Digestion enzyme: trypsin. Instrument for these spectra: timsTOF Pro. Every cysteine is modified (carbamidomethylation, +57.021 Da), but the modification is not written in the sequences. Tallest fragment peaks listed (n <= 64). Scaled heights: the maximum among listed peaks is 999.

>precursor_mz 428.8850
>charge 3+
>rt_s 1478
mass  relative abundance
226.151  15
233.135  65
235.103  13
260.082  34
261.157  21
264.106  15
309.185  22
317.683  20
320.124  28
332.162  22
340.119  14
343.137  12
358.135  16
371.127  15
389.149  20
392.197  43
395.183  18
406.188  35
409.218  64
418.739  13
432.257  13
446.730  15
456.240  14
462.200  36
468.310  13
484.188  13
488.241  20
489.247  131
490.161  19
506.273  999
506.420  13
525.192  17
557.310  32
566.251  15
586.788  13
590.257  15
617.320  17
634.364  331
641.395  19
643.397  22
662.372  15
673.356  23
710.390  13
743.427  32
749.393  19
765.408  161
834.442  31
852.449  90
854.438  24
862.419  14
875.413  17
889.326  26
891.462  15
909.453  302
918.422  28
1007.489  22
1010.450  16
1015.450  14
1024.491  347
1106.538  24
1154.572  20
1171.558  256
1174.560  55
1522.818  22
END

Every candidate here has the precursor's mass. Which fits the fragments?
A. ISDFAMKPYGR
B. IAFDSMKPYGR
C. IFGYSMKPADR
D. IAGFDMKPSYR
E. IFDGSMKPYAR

(E)

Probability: 99%
Peak annotations: 506.273 is y4, 1024.491 is y9, 634.364 is y5, 909.453 is y8, 1171.558 is y10, 765.408 is y6, 489.247 is y4-17, 852.449 is y7, 409.218 is y3, 392.197 is y3-17, 834.442 is y7-18, 320.124 is int FDG, 332.162 is int PYA, 261.157 is b2, 317.683 is y5(2+), 891.462 is y8-18